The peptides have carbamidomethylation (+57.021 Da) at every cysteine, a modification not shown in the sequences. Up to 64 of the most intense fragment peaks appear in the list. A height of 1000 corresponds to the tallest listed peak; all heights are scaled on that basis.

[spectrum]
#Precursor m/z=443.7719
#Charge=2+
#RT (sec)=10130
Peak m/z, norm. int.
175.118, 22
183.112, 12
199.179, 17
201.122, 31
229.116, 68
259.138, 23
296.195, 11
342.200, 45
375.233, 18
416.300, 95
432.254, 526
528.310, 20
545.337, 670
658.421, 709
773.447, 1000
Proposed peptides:
* IDLEKLR | 0.85
* VELLKER | 0.10
The evidence is split between these peptides.
PTMs: none
Molecular formula: C39H71N11O12
Mass error: +1.0 ppm
Intensity explained: 79%
Taxon: Physcomitrium patens
Assignments (top candidate): 175.118 -> y1, 201.122 -> a2, 229.116 -> b2, 342.200 -> b3, 528.310 -> y4-NH3, 545.337 -> y4, 658.421 -> y5, 773.447 -> y6

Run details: The sample comes from Physcomitrium patens. Peptides were generated by digestion with trypsin. Mass spectrometer used: LTQ Orbitrap Velos.